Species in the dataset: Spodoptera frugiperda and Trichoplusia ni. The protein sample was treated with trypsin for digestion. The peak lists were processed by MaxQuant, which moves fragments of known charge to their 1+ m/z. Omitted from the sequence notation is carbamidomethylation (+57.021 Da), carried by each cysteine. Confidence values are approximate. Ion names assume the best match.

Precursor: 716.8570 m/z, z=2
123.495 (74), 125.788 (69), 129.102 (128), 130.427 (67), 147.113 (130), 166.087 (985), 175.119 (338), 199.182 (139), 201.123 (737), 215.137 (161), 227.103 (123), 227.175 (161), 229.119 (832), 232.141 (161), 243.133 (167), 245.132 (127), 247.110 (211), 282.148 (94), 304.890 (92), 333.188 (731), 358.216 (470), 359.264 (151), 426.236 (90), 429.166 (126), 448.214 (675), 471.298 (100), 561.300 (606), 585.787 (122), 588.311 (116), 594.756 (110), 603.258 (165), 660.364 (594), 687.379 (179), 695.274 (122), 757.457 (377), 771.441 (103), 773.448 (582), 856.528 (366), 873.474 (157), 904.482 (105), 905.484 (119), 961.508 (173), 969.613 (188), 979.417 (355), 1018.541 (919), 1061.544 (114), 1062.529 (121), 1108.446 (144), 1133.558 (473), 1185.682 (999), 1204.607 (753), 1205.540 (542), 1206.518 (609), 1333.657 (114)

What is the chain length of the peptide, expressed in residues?
14 residues long.

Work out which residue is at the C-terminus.
Arginine [R].

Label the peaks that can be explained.
y1 175.12 | a2 201.12 | b2 229.12 | int ML 245.13 | b3-H2O 282.15 | y3 333.19 | y4 448.21 | y5 561.30 | y6 660.36 | y7 773.45 | y8 904.48 | y8+i 905.48 | y9 961.51 | y10 1018.54 | y11 1133.56 | y12 1204.61 | y13 1333.66

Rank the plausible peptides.
  VEADGGMLVIN[Deamidated]GTR - confident

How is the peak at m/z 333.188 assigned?
At m/z 333.188 the ion is y3, which denotes the last 3 residues (GTR), charge 1+.

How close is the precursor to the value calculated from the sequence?
The calculated m/z is 716.8587, so the error is -2.3 ppm.